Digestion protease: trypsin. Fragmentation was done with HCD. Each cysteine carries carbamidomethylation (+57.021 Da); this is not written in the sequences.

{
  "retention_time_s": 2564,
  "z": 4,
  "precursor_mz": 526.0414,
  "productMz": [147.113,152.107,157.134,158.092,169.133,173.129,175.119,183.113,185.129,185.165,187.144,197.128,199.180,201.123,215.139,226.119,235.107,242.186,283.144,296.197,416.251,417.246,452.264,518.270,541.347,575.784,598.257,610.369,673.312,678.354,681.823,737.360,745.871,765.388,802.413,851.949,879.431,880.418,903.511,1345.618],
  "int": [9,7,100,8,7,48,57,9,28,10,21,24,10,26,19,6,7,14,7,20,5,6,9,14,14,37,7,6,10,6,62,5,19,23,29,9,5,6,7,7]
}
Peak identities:
175.119  y1 +R
417.246  y3 +LE
678.354  y5 +FN
765.388  y6 +S
879.431  y7 +N
518.270  y8++ +R
575.784  y9++ +D
681.823  y11++ +PD
745.871  y12++ +K
802.413  y13++ +L
851.949  y14++ +V
185.129  b2 +AI
158.092  y1-NH3
1345.618  y11-NH3
673.312  y11-NH3++
737.360  y12-NH3++
157.134  a2
173.129  internal TV-CO
183.113  internal TV-H2O
187.144  internal LT-CO
197.128  internal LT-H2O
201.123  internal TV
215.139  internal LT
235.107  internal SF
242.186  internal LK
598.257  internal PDDRN
Plausible peptides:
* AILTVLKPDDRNSFNLER (near certain)
Modified residues: none
Chemical formula: C92H153N27O29
Mass error: +1.8 ppm
Intensity explained: 83%
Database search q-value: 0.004
Order not shown by the fragments: A1-I2, L3-T4, P8-D9, F14-N15, L16-E17